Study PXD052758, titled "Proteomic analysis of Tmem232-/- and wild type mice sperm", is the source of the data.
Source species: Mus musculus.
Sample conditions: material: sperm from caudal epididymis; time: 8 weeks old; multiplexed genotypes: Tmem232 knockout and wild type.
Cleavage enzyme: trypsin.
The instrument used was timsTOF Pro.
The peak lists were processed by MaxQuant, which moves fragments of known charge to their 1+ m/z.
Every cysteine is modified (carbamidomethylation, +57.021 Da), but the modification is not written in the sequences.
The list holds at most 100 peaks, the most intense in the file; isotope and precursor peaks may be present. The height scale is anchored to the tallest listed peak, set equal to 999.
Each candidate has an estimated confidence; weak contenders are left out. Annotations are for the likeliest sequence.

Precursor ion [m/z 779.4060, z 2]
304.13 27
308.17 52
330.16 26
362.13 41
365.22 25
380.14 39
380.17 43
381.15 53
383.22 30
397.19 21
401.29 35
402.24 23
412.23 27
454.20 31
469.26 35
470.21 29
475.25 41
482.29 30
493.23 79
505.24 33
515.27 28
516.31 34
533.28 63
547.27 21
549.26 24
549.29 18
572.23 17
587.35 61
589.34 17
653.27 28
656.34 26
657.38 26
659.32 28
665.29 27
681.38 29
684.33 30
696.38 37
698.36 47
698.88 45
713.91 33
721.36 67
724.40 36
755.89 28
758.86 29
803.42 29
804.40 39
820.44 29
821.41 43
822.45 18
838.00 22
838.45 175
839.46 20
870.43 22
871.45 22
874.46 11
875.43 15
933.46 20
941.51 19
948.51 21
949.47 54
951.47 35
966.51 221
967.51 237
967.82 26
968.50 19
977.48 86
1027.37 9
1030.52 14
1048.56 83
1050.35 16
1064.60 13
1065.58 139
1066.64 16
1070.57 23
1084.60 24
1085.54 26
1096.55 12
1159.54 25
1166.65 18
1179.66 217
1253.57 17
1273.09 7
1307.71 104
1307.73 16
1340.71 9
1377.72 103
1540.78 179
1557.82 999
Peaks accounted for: 401.29 is y3, 516.31 is y4, 587.35 is y5, 724.40 is y6, 838.45 is y7, 966.51 is y8, 1065.58 is y9, 533.28 is y9^2, 1307.71 is y11, 380.14 is b3, 493.23 is b4, 820.44 is y7-H2O, 821.41 is y7-NH3, 948.51 is y8-H2O, 949.47 is y8-NH3, 475.25 is y8-NH3^2, 1048.56 is y9-NH3, 1377.72 is y12-NH3, 362.13 is b3-H2O, 1253.57 is b11-NH3, 330.16 is int SEL, 380.17 is int QNH, 967.51 is y8+i
Call: YSELVQNHADLLR (prob. 99%)
Molecular formula: C68H108N20O22
Calculated monoisotopic mass: 1556.7947 Da
Bonds covered: 9 of 12
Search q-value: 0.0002
Observed mass: 1556.797 Da